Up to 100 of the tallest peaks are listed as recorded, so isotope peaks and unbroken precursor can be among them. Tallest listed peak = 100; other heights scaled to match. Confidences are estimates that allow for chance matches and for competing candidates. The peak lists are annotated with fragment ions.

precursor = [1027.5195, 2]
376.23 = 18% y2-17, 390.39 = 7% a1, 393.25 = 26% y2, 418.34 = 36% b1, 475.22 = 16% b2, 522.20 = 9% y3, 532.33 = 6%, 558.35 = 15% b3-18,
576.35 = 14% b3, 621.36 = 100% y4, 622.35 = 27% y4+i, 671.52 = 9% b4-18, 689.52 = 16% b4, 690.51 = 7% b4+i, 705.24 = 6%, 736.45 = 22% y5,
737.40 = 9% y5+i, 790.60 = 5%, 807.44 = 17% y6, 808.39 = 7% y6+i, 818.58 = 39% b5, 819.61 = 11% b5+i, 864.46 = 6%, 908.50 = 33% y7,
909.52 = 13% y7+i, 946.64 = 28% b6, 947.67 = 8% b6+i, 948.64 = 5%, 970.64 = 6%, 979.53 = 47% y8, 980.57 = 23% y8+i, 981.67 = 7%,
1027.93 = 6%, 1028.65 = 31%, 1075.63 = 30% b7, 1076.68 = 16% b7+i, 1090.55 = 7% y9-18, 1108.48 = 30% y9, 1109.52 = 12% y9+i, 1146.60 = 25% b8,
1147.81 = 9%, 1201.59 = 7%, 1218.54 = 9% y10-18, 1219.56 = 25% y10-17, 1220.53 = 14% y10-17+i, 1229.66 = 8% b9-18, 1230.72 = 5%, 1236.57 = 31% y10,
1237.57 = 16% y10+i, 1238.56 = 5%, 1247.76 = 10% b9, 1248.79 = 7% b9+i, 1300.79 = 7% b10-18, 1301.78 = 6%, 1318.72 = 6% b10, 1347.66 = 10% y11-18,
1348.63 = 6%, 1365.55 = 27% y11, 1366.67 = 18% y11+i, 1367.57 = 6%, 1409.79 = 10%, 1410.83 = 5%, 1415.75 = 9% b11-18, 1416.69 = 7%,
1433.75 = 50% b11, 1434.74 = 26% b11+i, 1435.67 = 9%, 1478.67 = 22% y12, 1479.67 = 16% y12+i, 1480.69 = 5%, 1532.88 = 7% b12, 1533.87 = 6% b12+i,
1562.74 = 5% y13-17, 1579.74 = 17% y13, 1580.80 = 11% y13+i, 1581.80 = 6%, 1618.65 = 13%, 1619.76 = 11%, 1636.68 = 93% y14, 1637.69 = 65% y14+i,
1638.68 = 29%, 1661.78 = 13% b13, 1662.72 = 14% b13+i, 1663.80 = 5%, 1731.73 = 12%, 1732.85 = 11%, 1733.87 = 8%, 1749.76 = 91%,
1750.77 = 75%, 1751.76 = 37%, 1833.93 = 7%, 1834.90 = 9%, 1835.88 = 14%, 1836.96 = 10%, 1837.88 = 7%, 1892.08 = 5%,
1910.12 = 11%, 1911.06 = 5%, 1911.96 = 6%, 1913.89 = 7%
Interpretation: (+304.21)-LGTLEQEATADVEW(+31.99)R, very likely
Modified residues: an iTRAQ 8-plex tag on the N-terminus and dioxidation on W14; Error: -1.3 ppm; Precursor neutral mass: 2053.024 Da; Residues whose order the peaks leave open: W14-R15

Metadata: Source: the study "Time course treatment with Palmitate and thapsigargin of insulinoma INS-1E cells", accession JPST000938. The biological material was derived from Rattus rattus. Proteolysis was carried out with trypsin. MS/MS on LTQ Orbitrap Velos, fragmentation by CID. Fragment masses are of low resolution, good to about 0.5 m/z.